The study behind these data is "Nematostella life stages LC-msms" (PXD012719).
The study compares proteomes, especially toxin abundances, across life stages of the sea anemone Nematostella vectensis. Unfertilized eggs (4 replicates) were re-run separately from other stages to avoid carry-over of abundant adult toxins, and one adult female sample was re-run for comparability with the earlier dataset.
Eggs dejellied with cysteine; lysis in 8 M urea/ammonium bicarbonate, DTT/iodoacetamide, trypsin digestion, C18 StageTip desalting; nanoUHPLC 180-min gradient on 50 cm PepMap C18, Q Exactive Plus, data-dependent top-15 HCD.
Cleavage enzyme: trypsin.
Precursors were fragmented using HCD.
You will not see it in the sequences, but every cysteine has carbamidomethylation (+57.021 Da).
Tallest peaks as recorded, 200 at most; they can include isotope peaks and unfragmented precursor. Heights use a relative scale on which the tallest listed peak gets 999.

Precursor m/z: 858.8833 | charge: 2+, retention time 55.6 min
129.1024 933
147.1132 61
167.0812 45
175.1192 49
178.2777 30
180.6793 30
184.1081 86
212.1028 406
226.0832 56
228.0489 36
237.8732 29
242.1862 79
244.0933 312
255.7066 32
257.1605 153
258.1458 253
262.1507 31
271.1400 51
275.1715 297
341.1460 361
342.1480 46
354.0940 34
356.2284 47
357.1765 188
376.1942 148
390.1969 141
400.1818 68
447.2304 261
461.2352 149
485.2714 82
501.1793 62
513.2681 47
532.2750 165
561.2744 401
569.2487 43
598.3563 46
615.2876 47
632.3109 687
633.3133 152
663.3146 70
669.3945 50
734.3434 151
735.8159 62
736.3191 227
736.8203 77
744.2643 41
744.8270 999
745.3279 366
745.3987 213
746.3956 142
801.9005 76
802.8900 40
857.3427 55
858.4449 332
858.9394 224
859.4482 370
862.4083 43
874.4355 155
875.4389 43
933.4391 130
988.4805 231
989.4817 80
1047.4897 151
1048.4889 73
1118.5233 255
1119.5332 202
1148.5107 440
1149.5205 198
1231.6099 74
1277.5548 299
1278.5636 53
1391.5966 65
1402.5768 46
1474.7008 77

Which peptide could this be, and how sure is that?
LDPNECNEIANANSR - 99%

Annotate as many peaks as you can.
175.1192 = y1 | 184.1081 = internal-PN-CO | 212.1028 = internal-PN | 226.0832 = internal-NE-H2O | 244.0933 = internal-NE | 262.1507 = y2 | 341.1460 = internal-PNE | 342.1480 = internal-PNE isotope | 357.1765 = internal-NEI | 376.1942 = y3 | 447.2304 = y4 | 501.1793 = internal-PNEC | 561.2744 = y5 | 615.2876 = y6-NH3 | 632.3109 = y6 | 633.3133 = y6 isotope | 735.8159 = y13-H2O^2 | 736.3191 = y13-NH3^2 | 736.8203 = y13-NH3^2 isotope | 744.2643 = internal-PNECNE | 744.8270 = y13^2 | 745.3279 = y13^2 isotope | 745.3987 = y7 | 746.3956 = y7 isotope | 874.4355 = y8 | 875.4389 = y8 isotope | 988.4805 = y9 | 989.4817 = y9 isotope | 1148.5107 = y10 | 1149.5205 = y10 isotope | 1277.5548 = y11 | 1278.5636 = y11 isotope | 1391.5966 = y12

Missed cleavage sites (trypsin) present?
The peptide contains none.

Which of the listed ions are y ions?
y1, y2, y3, y4, y5, y6, y7, y8, y9, y10, y11, y12 and y13.